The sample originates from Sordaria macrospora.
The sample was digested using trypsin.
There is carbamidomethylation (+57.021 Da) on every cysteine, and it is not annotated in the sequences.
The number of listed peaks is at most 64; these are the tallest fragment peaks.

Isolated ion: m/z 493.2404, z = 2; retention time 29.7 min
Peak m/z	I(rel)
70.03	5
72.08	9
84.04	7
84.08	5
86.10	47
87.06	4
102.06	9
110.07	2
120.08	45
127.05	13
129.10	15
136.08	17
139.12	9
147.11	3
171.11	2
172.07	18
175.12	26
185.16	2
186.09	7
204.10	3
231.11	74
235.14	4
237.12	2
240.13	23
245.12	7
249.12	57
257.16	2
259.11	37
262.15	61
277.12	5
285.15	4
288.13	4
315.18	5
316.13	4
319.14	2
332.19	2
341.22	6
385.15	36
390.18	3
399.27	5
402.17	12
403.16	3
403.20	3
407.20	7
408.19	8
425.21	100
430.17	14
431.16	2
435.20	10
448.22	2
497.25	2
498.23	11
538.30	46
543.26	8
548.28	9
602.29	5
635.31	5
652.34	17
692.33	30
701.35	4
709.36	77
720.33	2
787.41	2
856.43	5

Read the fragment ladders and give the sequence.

Precursor record: m/z 493.2404 | charge 2+ | neutral mass 984.466 Da.

y series, C-terminal residue first, counted from water plus a proton (19.018):
y1 175.12: +156.10 = R
y2 262.15: +87.03 = S
y3 425.21: +163.06 = Y
y4 538.30: +113.09 = L/I
y5 652.34: +114.04 = N
y6 709.36: +57.02 = G
y7 856.43: +147.07 = F
From the last y ion to the intact peptide (MH+): 129.04 = E

EFGNIYSR, calculated mass 984.466 Da, is the peptide that was matched. Caveat: nothing in these steps tells L from I.

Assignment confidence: firm, 99%
Interpreted peaks: 175.12 [y1+], 262.15 [y2+], 425.21 [y3+], 538.30 [y4+], 652.34 [y5+], 709.36 [y6+], 856.43 [y7+], 277.12 [b2+], 245.12 [y2-NH3+], 407.20 [y3-H2O+], 408.19 [y3-NH3+], 635.31 [y5-NH3+], 692.33 [y6-NH3+], 259.11 [b2-H2O+], 316.13 [b3-H2O+], 430.17 [b4-H2O+], 431.16 [b4-NH3+], 543.26 [b5-H2O+], 102.06 [a1+], 249.12 [a2+], 172.07 [GN internal], 285.15 [GNI internal], 319.14 [FGN internal], 84.04 [Imm-E-H2O], 86.10 [Imm-L/I], 87.06 [Imm-N], 120.08 [Imm-F], 136.08 [Imm-Y]